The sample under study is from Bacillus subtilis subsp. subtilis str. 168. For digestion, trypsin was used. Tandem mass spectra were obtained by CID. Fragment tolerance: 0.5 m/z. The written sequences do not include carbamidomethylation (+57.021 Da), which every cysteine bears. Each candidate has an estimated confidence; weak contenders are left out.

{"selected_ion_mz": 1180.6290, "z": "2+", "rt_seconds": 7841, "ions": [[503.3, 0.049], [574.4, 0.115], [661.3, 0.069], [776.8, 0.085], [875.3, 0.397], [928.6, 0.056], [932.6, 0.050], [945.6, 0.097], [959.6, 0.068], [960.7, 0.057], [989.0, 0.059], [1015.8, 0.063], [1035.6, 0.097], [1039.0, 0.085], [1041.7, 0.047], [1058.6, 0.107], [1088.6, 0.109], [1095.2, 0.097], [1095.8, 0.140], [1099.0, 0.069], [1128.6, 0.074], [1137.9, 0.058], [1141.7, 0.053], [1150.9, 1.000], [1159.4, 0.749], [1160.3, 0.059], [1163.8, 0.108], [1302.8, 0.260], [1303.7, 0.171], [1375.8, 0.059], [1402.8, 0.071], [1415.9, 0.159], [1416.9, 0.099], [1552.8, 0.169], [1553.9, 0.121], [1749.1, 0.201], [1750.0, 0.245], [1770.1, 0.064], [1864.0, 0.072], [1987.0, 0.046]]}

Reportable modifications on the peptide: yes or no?
Yes, it bears carbamylation on the N-terminus.

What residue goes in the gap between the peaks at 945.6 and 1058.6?
The two peaks differ by 113.0; this matches leucine or isoleucine (L/I), residue mass 113.1.

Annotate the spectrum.
503.3: y4; 574.4: y5 +A; 959.6: y9; 1088.6: y10 +E; 1302.8: y12 +DV; 1415.9: y13 +I; 1552.8: y14 +H; 776.8: y14²⁺; 1749.1: y16 +PV; 875.3: y16²⁺; 1864.0: y17 +D; 932.6: y17²⁺; 989.0: y18²⁺ +L; 1039.0: y19²⁺ +V; 1095.2: y20²⁺ +L; 945.6: b8; 1058.6: b9 +I; 1987.0: b18; 928.6: b8-NH3; 1041.7: b9-NH3; 1770.1: b16-NH3; 1303.7: y12 13C; 1416.9: y13 13C; 1553.9: y14 13C; 1750.0: y16 13C

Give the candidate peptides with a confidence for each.
#1 [Carbamyl]-QLVLDPVHIDVENATVAENIK - 85%

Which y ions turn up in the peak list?
y4, y5, y9, y10, y12, y13, y14, y16, y17, y18, y19 and y20.

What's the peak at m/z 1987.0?
The ion observed at m/z 1987.0 is b18. It represents the first 18 residues (QLVLDPVHIDVENATVAE), charge 1+.

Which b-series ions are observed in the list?
b8, b9 and b18.